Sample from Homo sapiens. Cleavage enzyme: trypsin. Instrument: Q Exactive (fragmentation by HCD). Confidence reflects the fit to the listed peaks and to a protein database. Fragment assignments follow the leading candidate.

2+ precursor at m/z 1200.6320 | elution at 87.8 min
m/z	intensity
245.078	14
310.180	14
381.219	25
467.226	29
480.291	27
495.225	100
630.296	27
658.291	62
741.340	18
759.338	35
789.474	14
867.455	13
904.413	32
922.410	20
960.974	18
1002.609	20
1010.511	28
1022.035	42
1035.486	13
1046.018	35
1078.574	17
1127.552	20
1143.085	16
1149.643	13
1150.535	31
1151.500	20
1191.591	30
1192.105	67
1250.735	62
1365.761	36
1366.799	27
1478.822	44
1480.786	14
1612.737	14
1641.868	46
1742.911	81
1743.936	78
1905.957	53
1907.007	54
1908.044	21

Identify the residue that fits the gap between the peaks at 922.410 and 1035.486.
The gap amounts to 113.076; the matching residue is leucine or isoleucine (L/I) at residue mass 113.084.

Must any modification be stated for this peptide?
No, none to report.

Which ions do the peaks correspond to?
b2	245.078
y2	310.180
y3	381.219
a4	467.226
y4	480.291
b4	495.225
b5	658.291
b6	759.338
y7	789.474
b7	922.410
b16^2	960.974
y9	1002.609
b17^2	1010.511
y17^2	1022.035
b8	1035.486
b18^2	1046.018
y18^2	1078.574
b19^2	1127.552
y19^2	1143.085
p-18^2	1191.591
p-17^2	1192.105
y11	1250.735
y12	1365.761
y13	1478.822
y14	1641.868

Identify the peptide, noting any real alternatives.
DELHYTYLDTFGRPVIVAYK (0.99)

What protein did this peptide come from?
Dolichyl-diphosphooligosaccharide--protein glycosyltransferase subunit 1 (RPN1, P04843), residues 394 to 413.

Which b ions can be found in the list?
b2, b4, b5, b6, b7, b8, b16, b17, b18 and b19.

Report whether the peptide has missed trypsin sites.
Missed cleavages: none.

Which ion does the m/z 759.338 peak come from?
The ion b6 gives the peak at m/z 759.338; it corresponds to the first 6 residues (DELHYT), charge 1+.